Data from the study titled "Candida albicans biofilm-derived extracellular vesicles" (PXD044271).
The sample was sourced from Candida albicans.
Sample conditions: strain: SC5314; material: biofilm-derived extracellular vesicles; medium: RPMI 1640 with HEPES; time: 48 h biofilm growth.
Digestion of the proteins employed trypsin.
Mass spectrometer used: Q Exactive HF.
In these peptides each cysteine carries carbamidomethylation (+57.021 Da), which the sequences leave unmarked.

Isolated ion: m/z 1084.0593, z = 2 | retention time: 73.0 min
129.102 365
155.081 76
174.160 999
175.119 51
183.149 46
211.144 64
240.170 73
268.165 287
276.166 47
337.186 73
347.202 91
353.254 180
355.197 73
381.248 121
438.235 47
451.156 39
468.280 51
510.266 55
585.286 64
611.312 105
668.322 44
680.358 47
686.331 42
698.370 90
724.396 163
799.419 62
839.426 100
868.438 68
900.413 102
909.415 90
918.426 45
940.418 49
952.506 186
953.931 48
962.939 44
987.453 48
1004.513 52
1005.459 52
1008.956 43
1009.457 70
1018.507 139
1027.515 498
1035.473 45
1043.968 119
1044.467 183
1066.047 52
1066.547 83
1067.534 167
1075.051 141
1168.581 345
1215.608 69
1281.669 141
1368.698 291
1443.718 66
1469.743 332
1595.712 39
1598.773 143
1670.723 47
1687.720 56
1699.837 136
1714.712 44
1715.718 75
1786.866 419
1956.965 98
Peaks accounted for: y1 +R (175.119); y2 +T (276.166); y3 +A (347.202); y4 +Y (510.266); y5 +T (611.312); y6 +L (724.396); y7 +D (839.426); y8 +L (952.506); y9 +D (1067.534); y10 +T (1168.581); y11 +L (1281.669); y12 +S (1368.698); y13 +T (1469.743); y14 +E (1598.773); y15 +T (1699.837); y16 +S (1786.866); y18 +GI (1956.965); y19++ +P (1027.515); b2 +IP (211.144); b3 +G (268.165); b4 +I (381.248); b5 +S (468.280); b7 +TE (698.370); b8 +T (799.419); b12 (1215.608); b14 +LD (1443.718); y19-H2O++ (1018.507); b7-H2O (680.358); b9-H2O (868.438); a2 (183.149); a3 (240.170); a4 (353.254); precursor-H2O++ (1075.051); int. PG (155.081); int. PGIS (355.197); int. PGISTE (585.286)
Match: IPGISTETSLTDLDLTYATR (firm)
Calculated monoisotopic mass: 2166.1056 Da
Mass error: -0.7 ppm
Share of listed intensity explained: 63%
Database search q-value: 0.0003
Measured neutral mass: 2166.104 Da
Residues the ladder does not order: none